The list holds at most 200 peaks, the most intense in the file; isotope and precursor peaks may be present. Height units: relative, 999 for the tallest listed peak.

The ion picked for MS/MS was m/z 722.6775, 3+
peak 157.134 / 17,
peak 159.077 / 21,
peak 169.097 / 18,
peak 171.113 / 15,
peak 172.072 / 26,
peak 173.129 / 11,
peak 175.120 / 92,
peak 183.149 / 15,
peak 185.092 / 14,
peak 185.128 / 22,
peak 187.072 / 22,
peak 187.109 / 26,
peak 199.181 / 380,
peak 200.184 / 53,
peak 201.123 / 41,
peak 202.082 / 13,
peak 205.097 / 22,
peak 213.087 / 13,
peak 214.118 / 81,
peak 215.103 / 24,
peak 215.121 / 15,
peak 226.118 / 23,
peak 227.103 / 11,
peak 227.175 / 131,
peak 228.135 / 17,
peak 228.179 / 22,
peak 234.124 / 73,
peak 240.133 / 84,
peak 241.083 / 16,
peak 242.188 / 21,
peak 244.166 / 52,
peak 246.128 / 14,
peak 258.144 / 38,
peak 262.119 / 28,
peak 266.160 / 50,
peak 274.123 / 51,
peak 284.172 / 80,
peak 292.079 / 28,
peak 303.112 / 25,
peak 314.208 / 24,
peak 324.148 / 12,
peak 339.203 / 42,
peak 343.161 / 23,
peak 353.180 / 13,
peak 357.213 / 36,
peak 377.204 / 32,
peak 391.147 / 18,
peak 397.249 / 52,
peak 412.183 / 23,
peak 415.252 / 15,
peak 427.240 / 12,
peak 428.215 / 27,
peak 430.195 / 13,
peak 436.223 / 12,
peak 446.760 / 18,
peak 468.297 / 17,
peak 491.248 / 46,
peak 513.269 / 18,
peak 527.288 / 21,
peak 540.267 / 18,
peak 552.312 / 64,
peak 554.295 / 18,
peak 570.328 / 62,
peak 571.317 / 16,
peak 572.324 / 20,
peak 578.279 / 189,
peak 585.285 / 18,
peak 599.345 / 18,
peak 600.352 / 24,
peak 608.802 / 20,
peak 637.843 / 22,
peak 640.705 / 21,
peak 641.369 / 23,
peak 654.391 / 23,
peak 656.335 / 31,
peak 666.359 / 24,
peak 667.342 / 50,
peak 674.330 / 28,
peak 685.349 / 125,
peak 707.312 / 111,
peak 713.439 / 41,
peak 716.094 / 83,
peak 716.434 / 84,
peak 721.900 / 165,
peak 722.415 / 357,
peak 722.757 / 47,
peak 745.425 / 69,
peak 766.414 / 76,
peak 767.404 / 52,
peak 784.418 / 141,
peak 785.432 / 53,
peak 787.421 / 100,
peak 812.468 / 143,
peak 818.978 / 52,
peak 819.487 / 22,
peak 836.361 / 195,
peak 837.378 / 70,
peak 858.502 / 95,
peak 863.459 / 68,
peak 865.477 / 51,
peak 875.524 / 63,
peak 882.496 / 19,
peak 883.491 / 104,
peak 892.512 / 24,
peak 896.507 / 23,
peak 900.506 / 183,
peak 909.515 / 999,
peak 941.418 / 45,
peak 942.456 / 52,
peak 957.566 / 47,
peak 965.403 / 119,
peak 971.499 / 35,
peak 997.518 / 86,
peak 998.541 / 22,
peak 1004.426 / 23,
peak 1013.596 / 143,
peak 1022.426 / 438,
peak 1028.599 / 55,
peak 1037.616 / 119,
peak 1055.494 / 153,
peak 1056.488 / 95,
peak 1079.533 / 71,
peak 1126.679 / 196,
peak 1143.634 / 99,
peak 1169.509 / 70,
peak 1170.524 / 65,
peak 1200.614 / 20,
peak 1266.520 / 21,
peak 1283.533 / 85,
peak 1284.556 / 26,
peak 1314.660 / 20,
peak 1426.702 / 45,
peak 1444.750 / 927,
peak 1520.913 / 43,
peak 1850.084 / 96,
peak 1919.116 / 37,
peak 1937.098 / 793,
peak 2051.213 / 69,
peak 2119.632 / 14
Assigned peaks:
240.133	b2-H2O
246.128	y4++
258.144	b2
339.203	b3-H2O
357.213	b3
377.204	y3
428.215	internal VNVD
491.248	y4
552.312	b5-H2O
570.328	b5
578.279	y5
667.342	b6-H2O
685.349	b6
707.312	y6
766.414	b7-H2O
767.404	b7-NH3
784.418	b7
836.361	y7
865.477	b8-H2O
883.491	b8
965.403	y8
997.518	b9
1004.426	y9-H2O
1022.426	y9
1169.509	y10
1266.520	y11-NH3
1283.533	y11
Matches:
- EKVNVDVVNFGEEESNTEK	high, 99%
Modified residues: none
Precursor error: -0.8 ppm
From protein: 26S proteasome non-ATPase regulatory subunit 4 (NEMVEDRAFT_v1g236108, A7SYY2)
Observed mass: 2165.011 Da
Stretches of unproven order: E1-K2, N4-V5, T17-K19

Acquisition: The sample comes from Nematostella vectensis. enzyme=trypsin. For these measurements the instrument was Q Exactive. Fragment m/z values are singly charged equivalents where a charge could be assigned, and as recorded otherwise.